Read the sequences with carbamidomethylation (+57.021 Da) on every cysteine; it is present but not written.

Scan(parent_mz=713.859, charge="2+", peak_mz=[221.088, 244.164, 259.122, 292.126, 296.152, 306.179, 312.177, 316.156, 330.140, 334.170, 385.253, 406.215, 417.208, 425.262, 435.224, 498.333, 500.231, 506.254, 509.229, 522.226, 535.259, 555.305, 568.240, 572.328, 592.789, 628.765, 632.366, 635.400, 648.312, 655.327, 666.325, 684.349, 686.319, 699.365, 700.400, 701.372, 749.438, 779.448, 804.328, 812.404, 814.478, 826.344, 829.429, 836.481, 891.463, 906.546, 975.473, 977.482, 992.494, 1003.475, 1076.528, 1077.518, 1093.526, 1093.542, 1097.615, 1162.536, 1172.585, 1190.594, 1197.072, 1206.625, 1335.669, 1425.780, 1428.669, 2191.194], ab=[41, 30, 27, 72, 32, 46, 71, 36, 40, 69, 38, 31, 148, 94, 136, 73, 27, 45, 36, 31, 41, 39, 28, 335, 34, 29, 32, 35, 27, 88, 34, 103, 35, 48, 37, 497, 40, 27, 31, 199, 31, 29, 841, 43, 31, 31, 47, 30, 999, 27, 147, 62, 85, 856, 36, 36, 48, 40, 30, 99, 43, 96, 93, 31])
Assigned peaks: y2 at 312.177, y3 at 425.262, y4 at 572.328, y5 at 701.372, y6 at 829.429, y7 at 992.494, y8 at 1093.542, y9 at 1206.625, b4 at 435.224, y4-NH3 at 555.305, y5-NH3 at 684.349, y6-NH3 at 812.404, y6-H2O(2+) at 406.215, y7-NH3 at 975.473, a3 at 306.179, YQEF internal at 568.240
Plausible peptides:
* GYITYQEFLHR - 99%
Modifications: none
Formula: C67H95N17O18
Calculated mass: 1425.7041 Da
Bond coverage: 8 of 10
From protein: EF-hand calcium-binding domain-containing protein 6 (Efcab6, Q6P1E8)
Position in protein: 923-933
Measured neutral mass: 1425.703 Da
Order not shown by the fragments: G1-Y2, H10-R11

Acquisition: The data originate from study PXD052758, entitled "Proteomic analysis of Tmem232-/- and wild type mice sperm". The sample was prepared from Mus musculus. Sample details: material: sperm from caudal epididymis; time: 8 weeks old; multiplexed genotypes: Tmem232 knockout and wild type. The peptides come from proteins digested with trypsin. MS used: timsTOF Pro. Fragment m/z values are singly charged equivalents where a charge could be assigned, and as recorded otherwise.